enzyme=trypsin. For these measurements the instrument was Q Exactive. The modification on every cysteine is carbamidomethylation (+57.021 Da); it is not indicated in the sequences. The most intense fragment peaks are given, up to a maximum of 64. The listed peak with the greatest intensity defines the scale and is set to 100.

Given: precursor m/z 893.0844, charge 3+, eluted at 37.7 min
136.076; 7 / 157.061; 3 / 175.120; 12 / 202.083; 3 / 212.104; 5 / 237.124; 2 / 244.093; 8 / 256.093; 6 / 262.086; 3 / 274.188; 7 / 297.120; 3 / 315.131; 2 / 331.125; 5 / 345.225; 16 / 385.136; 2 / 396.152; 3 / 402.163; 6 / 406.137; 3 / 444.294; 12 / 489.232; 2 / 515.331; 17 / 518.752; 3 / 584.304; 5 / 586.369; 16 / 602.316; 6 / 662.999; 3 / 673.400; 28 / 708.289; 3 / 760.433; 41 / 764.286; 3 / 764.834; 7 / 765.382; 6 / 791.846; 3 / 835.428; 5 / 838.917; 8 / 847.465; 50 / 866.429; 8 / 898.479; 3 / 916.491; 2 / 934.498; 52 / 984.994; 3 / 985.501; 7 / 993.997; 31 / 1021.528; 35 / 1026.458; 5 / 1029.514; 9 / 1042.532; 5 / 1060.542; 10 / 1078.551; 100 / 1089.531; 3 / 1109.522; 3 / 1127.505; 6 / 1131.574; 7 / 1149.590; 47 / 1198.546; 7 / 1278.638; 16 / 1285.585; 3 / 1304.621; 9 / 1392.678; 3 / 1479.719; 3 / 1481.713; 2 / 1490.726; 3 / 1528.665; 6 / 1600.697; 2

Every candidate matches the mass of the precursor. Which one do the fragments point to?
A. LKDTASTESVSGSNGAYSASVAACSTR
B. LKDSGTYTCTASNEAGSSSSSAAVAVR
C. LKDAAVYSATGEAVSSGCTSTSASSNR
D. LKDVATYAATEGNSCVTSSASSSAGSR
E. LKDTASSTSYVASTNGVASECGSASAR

LKDSGTYTCTASNEAGSSSSSAAVAVR, labeled B.

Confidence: 0.99
Peak identities:
1078.551	y12+
934.498	y10+
847.465	y9+
1149.590	y13+
760.433	y8+
1021.528	y11+
673.400	y7+
515.331	y5+
1278.638	y14+
345.225	y3+
586.369	y6+
175.120	y1+
444.294	y4+
1060.542	y12-H2O+
244.093	int NE
866.429	b8+
136.076	imm(Y)
764.834	b14++
1198.546	b11+
274.188	y2+
1131.574	y13-H2O+
1127.505	b10+
765.382	b7+
402.163	int ASNE
602.316	b6+
1528.665	b14+
331.125	int SNE
584.304	b6-H2O+
1026.458	b9+
1392.678	y15+
202.083	int SN
297.120	int NEA-H2O
1285.585	b12+
262.086	int TC
1479.719	y16+
791.846	b15-NH3++
315.131	int NEA
916.491	y10-H2O+